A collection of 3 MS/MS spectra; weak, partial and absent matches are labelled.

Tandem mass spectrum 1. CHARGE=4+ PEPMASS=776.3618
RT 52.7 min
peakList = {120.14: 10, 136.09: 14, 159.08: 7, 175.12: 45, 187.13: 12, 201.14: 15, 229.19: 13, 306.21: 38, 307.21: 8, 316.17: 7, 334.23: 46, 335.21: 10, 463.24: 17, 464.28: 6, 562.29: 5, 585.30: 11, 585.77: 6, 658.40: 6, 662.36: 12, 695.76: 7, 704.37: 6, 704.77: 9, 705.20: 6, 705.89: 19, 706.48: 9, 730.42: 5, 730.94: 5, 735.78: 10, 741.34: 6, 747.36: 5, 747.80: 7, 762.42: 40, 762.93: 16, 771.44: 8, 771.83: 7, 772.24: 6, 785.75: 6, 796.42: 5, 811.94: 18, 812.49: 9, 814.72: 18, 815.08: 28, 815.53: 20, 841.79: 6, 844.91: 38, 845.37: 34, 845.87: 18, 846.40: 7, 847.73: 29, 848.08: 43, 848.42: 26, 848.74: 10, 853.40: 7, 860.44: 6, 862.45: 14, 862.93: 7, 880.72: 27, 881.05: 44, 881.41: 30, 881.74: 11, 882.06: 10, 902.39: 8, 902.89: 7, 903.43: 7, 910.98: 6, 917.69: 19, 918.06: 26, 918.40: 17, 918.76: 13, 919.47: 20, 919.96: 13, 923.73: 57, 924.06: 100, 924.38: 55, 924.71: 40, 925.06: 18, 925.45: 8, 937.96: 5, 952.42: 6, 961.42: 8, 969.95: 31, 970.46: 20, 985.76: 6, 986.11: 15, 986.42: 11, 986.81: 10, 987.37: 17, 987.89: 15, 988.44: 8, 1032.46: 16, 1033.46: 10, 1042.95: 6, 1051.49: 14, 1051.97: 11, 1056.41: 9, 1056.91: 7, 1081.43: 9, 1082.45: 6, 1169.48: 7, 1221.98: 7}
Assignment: FWEVIADEHGIDPTGTYHGDSDLQLER picked at isotope +2 [0.90]
Ions assigned: y1 +R 175.12, y5 658.40, y7 +SD 860.44, y9 +GD 1032.46, y10++ +H 585.30, y14++ 796.42, y15++ +P 844.91, y16++ +D 902.39, y18++ +GI 987.37, y19++ +H 1056.41, b2 +FW 334.23, b3 +E 463.24, b4 +V 562.29, b22++ 1221.98, b2-H2O 316.17, a2 306.21, imm F 120.14, imm Y 136.09, imm W 159.08, b3 iso1 464.28, y9 iso1 1033.46

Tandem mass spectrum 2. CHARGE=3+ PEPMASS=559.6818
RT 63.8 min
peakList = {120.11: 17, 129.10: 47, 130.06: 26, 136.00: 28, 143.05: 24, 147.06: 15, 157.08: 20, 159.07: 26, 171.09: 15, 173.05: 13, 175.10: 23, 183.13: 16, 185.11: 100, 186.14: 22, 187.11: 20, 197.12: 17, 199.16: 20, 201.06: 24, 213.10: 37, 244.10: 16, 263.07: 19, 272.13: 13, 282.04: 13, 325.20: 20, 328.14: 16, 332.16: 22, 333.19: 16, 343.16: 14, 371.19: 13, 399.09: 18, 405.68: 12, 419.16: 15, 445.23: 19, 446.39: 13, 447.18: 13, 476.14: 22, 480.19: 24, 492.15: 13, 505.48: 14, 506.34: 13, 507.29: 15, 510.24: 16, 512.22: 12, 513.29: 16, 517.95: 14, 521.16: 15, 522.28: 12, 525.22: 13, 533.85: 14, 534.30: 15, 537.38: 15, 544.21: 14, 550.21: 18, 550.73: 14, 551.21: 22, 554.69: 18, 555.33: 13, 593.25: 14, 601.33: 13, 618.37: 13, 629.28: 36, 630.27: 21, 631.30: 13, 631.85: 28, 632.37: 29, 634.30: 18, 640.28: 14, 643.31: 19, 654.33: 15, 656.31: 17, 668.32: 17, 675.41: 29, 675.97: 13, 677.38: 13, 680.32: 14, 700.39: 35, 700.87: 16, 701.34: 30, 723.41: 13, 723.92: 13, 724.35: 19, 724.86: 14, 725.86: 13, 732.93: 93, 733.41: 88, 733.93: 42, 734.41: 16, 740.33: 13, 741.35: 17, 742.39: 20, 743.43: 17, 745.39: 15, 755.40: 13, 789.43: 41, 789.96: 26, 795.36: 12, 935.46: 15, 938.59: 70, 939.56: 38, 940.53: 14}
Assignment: VLDN(+0.98)PAKPVLAILGGAK [0.45]; or VLDNPAKPVLAILGGAK picked at isotope +1 [0.40]
Ions assigned (top candidate): y1 +K 147.06, y4 +GGA 332.16, y5 +L 445.23, y7 +AI 629.28, y8 +L 742.39, y10 +PV 938.59, y11++ +K 533.85, y14++ +N(+0.98)PA 675.41, y15++ +D 732.93, y16++ +L 789.43, b2 +VL 213.10, b3 +D 328.14, b9 935.46, y1-H2O 129.10, b6-H2O 593.25, a2 185.11, y10 iso1 939.56

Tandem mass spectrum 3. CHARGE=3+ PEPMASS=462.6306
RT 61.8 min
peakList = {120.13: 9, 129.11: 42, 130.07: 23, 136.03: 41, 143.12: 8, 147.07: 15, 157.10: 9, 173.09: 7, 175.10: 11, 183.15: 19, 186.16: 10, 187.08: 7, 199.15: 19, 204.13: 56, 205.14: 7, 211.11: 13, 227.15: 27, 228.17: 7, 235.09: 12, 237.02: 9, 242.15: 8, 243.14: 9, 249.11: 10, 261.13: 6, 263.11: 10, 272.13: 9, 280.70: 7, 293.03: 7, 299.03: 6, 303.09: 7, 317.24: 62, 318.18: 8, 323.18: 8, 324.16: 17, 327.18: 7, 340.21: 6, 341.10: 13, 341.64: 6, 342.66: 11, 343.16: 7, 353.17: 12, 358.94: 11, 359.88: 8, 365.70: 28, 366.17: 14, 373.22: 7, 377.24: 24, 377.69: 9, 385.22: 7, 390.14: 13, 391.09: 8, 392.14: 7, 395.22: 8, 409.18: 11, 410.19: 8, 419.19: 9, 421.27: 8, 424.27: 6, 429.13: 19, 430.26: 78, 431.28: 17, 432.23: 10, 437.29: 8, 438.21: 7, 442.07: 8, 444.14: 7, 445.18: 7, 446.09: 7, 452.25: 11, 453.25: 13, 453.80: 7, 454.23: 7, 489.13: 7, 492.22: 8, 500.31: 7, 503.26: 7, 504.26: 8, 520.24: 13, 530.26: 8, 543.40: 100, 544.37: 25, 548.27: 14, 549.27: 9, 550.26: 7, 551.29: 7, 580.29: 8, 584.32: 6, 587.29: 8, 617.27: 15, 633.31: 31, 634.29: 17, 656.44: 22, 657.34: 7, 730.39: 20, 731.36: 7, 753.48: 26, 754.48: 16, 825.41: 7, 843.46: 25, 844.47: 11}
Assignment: no peptide assigned

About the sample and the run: The digestion used trypsin. Peptides were fragmented with HCD and the spectra were recorded on Orbitrap Fusion. Fragment masses are of low resolution, good to about 0.5 m/z.